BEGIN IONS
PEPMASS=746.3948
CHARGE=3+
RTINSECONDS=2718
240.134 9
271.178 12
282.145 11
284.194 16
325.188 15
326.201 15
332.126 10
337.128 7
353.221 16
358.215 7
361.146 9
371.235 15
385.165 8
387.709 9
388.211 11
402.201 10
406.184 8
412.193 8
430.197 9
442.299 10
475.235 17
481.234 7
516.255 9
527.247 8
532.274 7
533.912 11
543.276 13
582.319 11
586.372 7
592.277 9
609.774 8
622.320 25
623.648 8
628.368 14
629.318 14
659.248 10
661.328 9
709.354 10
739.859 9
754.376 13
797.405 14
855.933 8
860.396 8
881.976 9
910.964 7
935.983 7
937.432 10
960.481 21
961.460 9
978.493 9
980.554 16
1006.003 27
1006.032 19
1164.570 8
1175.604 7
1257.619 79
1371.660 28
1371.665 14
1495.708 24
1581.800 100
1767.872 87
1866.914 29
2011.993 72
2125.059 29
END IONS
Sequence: LLGSVGEPINPEAWLWYHR (possible, 45%) or ILGSVGEPINPEAWLWYHR (possible, 45%)
Mass alone cannot separate the I and L versions.
Observed mass: 2236.163 Da
Assignments (first sequence): y12 (1581.800) | y14 (1767.872) | y9 (1257.619) | y15 (1866.914) | y10 (1371.660) | y17++ (1006.003) | internal PINPEA (622.320) | y6 (960.481) | y3 (475.235) | b3 (284.194) | b4-H2O (353.221) | b10 (980.554) | b4 (371.235) | internal PIN (325.188) | y9++ (629.318) | y4 (661.328) | y5++ (387.709) | y7++ (516.255) | y13++ (855.933)

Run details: The origin of the sample is Caulobacter vibrioides NA1000. Conditions of this sample: strain: NA1000; material: whole cells. Cleaved with trypsin. Instrument used: timsTOF Pro.